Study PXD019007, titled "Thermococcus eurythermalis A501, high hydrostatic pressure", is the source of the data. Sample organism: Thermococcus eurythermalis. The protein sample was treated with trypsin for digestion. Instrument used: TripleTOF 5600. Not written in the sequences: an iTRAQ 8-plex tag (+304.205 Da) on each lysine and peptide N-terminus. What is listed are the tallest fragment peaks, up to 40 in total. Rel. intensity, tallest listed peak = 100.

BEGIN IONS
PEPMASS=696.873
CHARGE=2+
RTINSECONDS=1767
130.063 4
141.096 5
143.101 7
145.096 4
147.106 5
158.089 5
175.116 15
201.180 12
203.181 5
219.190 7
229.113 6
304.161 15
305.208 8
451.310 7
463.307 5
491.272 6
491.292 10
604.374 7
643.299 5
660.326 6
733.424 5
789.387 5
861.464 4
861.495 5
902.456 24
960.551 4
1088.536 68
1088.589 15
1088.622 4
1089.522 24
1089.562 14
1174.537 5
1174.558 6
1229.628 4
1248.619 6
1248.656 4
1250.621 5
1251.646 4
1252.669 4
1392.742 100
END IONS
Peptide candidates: {"WLEQVEER": "confident, 99%"}
Monoisotopic mass: 1391.7352 Da
Share of listed intensity explained: 44%
Backbone bonds with an ion: 7 of 7
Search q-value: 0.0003
Species: Thermococcus eurythermalis
Residues whose order the peaks leave open: none
Interpreted peaks:
* 1392.742 = parent
* 902.456 = y7
* 175.116 = y1
* 304.161 = y2
* 491.292 = b1
* 604.374 = b2
* 660.326 = y5
* 789.387 = y6
* 733.424 = b3
* 643.299 = y5-NH3
* 960.551 = b5
* 861.464 = b4